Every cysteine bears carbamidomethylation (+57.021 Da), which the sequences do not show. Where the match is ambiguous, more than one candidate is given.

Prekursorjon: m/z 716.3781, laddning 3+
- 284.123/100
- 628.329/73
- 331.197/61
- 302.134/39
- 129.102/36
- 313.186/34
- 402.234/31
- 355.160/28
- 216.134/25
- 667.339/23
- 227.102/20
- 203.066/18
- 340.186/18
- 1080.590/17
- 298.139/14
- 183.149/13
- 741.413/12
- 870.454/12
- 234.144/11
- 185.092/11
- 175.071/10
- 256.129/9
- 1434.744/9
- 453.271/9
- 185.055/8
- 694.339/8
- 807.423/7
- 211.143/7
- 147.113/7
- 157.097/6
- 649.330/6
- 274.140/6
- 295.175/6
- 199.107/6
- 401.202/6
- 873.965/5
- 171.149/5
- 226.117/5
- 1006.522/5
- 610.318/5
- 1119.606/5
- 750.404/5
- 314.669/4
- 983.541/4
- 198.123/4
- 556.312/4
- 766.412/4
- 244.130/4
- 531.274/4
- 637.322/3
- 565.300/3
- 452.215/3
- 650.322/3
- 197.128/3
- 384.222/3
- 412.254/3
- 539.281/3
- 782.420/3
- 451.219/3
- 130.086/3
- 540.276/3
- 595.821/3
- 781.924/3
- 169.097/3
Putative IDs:
1) DSVVPSKPEQPIEIPEAPSK | 99%
Modified residues: none | Cleavages seen: 15 of 19 | Order taken from the database: D1-S2, P5-S6, P8-Q10
Fragment ions: y1-H2O at 129.102 | y1-NH3 at 130.086 | y1 at 147.113 | y3-H2O++ at 157.097 | int AP at 169.097 | a2 at 175.071 | int PI-CO at 183.149 | b2-H2O at 185.055 | int PS at 185.092 | int VP at 197.128 | int QP-CO at 198.123 | int PE-CO at 199.107 | b2 at 203.066 | int PI at 211.143 | y2-H2O at 216.134 | int QP at 226.117 | int PE at 227.102 | y2 at 234.144 | int APS at 256.129 | a3 at 274.140 | b3-H2O at 284.123 | int PEA at 298.139 | b3 at 302.134 | y3-H2O at 313.186 | y6++ at 314.669 | y3 at 331.197 | int PIE at 340.186 | int PEQ at 355.160 | y4-H2O at 384.222 | b4 at 401.202 | y4 at 402.234 | int VPSK at 412.254 | int PEQP at 452.215 | int PIEI at 453.271 | y5 at 531.274 | int PSKPE at 539.281 | int PEQPI at 565.300 | y11-H2O++ at 595.821 | y6-H2O at 610.318 | y6 at 628.329 | int PSKPEQ at 667.339 | int PEQPIE at 694.339 | y7 at 741.413 | y14++ at 781.924 | y14++ isotope at 782.420 | y8 at 870.454 | y16++ at 873.965 | y9 at 983.541 | y10 at 1080.590 | y13 at 1434.744

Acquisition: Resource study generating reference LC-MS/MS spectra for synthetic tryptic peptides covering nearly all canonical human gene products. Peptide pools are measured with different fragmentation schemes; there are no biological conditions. Recorded for this sample: run type: standard. Peptides were fragmented with HCD. Sample: chemically synthesised peptides.